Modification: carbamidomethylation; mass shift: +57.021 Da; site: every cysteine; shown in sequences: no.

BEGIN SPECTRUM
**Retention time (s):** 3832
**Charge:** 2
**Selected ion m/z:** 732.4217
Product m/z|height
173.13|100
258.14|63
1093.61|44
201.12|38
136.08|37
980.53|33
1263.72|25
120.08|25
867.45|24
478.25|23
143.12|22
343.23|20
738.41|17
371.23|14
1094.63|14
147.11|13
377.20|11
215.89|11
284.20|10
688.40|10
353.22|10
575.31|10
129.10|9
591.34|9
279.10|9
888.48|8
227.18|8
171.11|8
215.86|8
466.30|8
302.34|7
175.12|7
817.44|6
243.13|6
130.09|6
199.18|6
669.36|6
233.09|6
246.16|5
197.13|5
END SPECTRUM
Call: SIGILLEFLTTEK
Confidence: near certain, 99%
Modifications: none | Chemical formula: C68H114N14O21 | Cleavages seen: 10 of 12 | Observed mass: 1462.829 Da
Peak identities:
120.08,imm(F)
129.10,y1-H2O
130.09,y1-NH3
143.12,internal IG-CO
147.11,y1
171.11,internal IG
173.13,a2
199.18,internal IL-CO
201.12,b2
227.18,internal IL
243.13,internal LE
258.14,b3
284.20,internal IGI
343.23,a4
353.22,b4-H2O
371.23,b4
377.20,y3
466.30,b5-H2O
478.25,y4
591.34,y5
738.41,y6
867.45,y7
980.53,y8
1093.61,y9
1263.72,y11

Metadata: Sample from Giardia duodenalis assemblage B. Sample conditions: strain: WBC6; material: trophozoites; genotype: wild type (untransfected); medium: modified TYI-S-33. The proteins had been digested by trypsin. Instrument: Q Exactive HF, HCD.